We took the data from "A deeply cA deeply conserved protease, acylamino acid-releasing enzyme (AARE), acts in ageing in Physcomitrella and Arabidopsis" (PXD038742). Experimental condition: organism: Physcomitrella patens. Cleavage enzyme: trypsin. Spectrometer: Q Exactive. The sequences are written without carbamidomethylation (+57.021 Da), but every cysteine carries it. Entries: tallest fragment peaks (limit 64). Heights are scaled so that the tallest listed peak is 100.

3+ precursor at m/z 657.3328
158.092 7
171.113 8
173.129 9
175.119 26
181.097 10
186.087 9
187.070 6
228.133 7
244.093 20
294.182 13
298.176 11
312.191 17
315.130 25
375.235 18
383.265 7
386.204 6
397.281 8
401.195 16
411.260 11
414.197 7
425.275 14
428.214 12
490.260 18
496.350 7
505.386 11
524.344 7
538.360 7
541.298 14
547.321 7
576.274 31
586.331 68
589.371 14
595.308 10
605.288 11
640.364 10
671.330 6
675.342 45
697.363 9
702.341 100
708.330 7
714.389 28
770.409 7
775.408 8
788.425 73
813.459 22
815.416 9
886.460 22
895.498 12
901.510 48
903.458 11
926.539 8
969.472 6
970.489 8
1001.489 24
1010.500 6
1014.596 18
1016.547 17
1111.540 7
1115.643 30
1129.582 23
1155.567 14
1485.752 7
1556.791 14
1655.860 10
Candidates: {"GGEAVADQIKDALPDDLSR": "99%"}
Elemental formula: C82H136N24O32
Calculated monoisotopic mass: 1968.9752 Da
Share of listed intensity explained: 34%
Backbone bonds with an ion: 13 of 18
Protein match: NAD(P)-binding domain-containing protein (LOC112292593, A0A7I4F661)
Precursor neutral mass: 1968.977 Da
Stretches of unproven order: G1-E3, D7-I9, L17-S18
Labelled peaks: 175.119 [y1] | 375.235 [y3] | 490.260 [y4] | 605.288 [y5] | 702.341 [y6] | 886.460 [y8] | 1001.489 [y9] | 1129.582 [y10] | 1485.752 [y13] | 1556.791 [y14] | 1655.860 [y15] | 244.093 [b3] | 315.130 [b4] | 414.197 [b5] | 1155.567 [b12] | 158.092 [y1-NH3] | 386.204 [a5] | 428.214 [internal ADQI]